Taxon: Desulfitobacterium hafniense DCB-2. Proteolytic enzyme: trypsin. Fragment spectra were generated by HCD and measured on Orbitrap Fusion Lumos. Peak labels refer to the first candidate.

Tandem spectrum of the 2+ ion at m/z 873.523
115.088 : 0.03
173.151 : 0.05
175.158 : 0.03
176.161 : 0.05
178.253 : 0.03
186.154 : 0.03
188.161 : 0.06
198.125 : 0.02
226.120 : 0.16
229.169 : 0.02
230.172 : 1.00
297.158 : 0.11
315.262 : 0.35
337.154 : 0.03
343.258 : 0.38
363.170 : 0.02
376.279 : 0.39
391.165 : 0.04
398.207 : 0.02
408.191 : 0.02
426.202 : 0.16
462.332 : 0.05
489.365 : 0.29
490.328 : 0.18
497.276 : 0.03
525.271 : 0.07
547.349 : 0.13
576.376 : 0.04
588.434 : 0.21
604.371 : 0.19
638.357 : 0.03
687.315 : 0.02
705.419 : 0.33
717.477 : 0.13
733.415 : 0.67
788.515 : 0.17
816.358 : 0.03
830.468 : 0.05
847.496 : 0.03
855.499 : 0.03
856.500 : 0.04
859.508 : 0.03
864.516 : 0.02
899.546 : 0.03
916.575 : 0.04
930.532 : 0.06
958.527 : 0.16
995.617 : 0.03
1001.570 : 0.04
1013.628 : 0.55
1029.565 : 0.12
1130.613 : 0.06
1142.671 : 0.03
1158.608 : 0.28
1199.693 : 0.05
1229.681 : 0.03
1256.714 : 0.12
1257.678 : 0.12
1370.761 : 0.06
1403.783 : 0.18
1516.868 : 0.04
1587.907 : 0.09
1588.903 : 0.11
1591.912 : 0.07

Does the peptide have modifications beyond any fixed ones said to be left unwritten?
Yes. The peptide carries the following: a TMT 6/10/11-plex tag on the N-terminus and a TMT 6/10/11-plex tag on K12.

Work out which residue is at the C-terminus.
K = lysine.

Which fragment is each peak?
y1+ +K[+229.1629] at 376.279, y2+ +L at 489.365, y3+ +V at 588.434, y4+ +E at 717.477, y5+ +A at 788.515, y6+ +Q at 916.575, y7+ +P at 1013.628, y8+ +E at 1142.671, y9+ +G at 1199.693, y10+ +G at 1256.714, y11+ +F at 1403.783, b1+ +[+229.1629]-I at 343.258, b2+ +F at 490.328, b3+ +G at 547.349, b4+ +G at 604.371, b5+ +E at 733.415, b6+ +P at 830.468, b7+ +Q at 958.527, b8+ +A at 1029.565, b9+ +E at 1158.608, b10+ +V at 1257.678, b11+ +L at 1370.761, y6-NH3+ at 899.546, y7-H2O+ at 995.617, a1+ at 315.262, a2+ at 462.332, a4+ at 576.376, a5+ at 705.419, a7+ at 930.532, a8+ at 1001.570, a9+ at 1130.613, a10+ at 1229.681, parent-H2O++ at 864.516, int(PQ-CO) at 198.125, int(PQ) at 226.120, int(PQA) at 297.158, int(FGGE) at 391.165, int(EPQA) at 426.202, int(PQAEV) at 525.271, int(PQAEVL) at 638.357, intact tag at 230.172

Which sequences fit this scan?
* [+229.1629]-IFGGEPQAEVLK[+229.1629] 99%

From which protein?
Cytoplasmic chaperone TorD family protein (Dhaf_4691, B8FXT7), residues 25 to 36.